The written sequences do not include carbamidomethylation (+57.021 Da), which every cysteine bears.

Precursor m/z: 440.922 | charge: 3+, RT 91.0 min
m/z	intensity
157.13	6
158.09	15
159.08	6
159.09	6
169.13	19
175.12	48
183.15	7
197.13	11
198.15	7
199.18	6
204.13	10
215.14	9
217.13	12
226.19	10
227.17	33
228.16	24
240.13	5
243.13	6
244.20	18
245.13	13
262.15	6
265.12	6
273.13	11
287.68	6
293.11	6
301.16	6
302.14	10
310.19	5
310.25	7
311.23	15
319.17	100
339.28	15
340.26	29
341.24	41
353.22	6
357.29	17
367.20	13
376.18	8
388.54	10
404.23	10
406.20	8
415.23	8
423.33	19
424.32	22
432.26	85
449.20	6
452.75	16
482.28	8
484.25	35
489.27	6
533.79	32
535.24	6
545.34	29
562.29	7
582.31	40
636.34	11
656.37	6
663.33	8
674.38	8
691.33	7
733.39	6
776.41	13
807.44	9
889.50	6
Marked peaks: y1+ at 175.12; y2+ at 262.15; y3+ at 319.17; y4+ at 432.26; y5+ at 545.34; y6+ at 674.38; b6+ at 776.41; b7+ at 889.50; y1-NH3+ at 158.09; y2-NH3+ at 245.13; y3-H2O+ at 301.16; y3-NH3+ at 302.14; y4-NH3+ at 415.23; y6-H2O+ at 656.37; b3-H2O+ at 353.22; EYL internal at 406.20; EYLE internal at 535.24
Best candidate: IKEYLEILGSR (firm)
Modified residues: none | Elemental formula: C60H101N15O18 | Calculated mass: 1319.7449 Da | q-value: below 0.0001 | Taxon: Ruegeria pomeroyi | Stretches of unproven order: I1-L5

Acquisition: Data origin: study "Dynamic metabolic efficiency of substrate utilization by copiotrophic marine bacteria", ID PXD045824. Organisms in this study: Alteromonas macleodii and Ruegeria pomeroyi DSS-3. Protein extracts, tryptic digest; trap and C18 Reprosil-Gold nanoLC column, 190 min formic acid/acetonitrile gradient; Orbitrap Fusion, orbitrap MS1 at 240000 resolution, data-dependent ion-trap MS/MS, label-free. Recorded for this sample: strain: DSS-3; material: cells; medium: acetate. Enzymatic digestion was performed using trypsin. Instrument used: Orbitrap Fusion.